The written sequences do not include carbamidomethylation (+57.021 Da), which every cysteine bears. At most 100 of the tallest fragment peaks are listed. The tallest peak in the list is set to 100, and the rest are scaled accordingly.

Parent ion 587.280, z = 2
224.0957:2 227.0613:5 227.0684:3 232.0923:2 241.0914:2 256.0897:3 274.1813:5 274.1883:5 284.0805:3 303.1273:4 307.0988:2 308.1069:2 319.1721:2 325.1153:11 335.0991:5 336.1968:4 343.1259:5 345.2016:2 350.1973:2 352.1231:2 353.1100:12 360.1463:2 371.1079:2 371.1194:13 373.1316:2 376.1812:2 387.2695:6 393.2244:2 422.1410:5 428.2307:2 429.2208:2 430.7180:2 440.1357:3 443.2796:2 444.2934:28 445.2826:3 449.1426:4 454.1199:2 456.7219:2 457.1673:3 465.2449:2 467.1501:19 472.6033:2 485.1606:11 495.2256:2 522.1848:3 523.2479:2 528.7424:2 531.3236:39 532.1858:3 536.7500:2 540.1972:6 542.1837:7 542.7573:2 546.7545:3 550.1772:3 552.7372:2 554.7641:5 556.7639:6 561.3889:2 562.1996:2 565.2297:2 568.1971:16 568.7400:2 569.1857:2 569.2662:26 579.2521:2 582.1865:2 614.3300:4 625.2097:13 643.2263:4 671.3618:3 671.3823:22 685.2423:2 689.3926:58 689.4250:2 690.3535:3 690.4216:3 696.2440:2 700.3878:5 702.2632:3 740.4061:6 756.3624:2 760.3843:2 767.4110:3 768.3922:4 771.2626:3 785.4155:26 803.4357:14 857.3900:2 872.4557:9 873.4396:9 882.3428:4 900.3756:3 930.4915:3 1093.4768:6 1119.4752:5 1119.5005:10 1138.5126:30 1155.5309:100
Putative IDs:
  EDGS[Dehydrated]NTGSGLVR - uncertain, 60%
  ED[Dehydrated]GSNTGSGLVR - outside chance, 10%
  E[Dehydrated]DGSNTGSGLVR - outside chance, 10%
  EDGSNT[Dehydrated]GSGLVR - outside chance, 5%
Source protein: TonB-dependent receptor (CCNA_00210, A0A0H3C4Q2); Taxon: Caulobacter vibrioides; Neutral mass: 1172.545 Da
Peak annotations (best match):
274.1883  y2 +VR
387.2695  y3 +L
444.2934  y4 +G
531.3236  y5 +S
689.3926  y7 +TG
345.2016  y7^2+
803.4357  y8 +N
872.4557  y9 +S[Dehydrated]
465.2449  y10^2+ +G
371.1194  b4
485.1606  b5 +N
643.2263  b7 +TG
900.3756  b10 +SGL
671.3823  y7-H2O
336.1968  y7-H2O^2+
785.4155  y8-H2O
456.7219  y10-NH3^2+
227.0684  b2-H2O
353.1100  b4-H2O
467.1501  b5-H2O
568.1971  b6-H2O
569.1857  b6-NH3
625.2097  b7-H2O
882.3428  b10-H2O
343.1259  a4
457.1673  a5
241.0914  internal GS[Dehydrated]N
303.1273  internal TGSG

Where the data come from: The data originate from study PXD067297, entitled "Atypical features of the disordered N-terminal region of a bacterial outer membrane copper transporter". The sample analysed here came from Caulobacter vibrioides NA1000. Experimental condition: strain: NA1000; medium: PYE. Proteins were digested with trypsin. Spectrometer: timsTOF Pro.